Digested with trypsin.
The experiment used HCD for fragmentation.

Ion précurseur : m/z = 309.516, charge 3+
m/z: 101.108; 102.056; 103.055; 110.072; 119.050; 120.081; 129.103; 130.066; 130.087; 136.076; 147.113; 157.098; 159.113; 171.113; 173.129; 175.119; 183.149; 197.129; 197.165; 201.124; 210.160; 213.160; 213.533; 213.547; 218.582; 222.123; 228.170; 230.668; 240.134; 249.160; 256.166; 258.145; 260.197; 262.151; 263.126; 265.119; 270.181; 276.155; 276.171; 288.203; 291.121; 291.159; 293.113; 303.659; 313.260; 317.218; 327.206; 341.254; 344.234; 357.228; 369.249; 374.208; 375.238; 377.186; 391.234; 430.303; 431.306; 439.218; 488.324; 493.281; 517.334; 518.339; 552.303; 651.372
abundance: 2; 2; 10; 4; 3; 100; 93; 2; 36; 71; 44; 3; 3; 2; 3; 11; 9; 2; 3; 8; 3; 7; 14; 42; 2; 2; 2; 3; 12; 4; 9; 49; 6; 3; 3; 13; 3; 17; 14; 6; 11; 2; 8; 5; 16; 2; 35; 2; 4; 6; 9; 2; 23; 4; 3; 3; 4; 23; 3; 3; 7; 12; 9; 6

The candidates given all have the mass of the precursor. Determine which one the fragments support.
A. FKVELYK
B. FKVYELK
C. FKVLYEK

Final answer: C, FKVLYEK.

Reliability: 0.98
Peaks accounted for: 120.08 is imm F; 129.10 is y1-H2O; 136.08 is imm Y; 258.15 is y2-H2O; 147.11 is y1; 130.09 is y1-NH3; 439.22 is y3; 375.24 is b3; 276.16 is y2; 276.17 is b2; 265.12 is int YE-CO; 552.30 is y4; 293.11 is int YE; 213.16 is int VL; 357.23 is b3-H2O; 651.37 is y5; 488.32 is b4; 341.25 is int KVL; 228.17 is int KV; 130.07 is y2-NH3 2+; 101.11 is imm K; 102.06 is imm E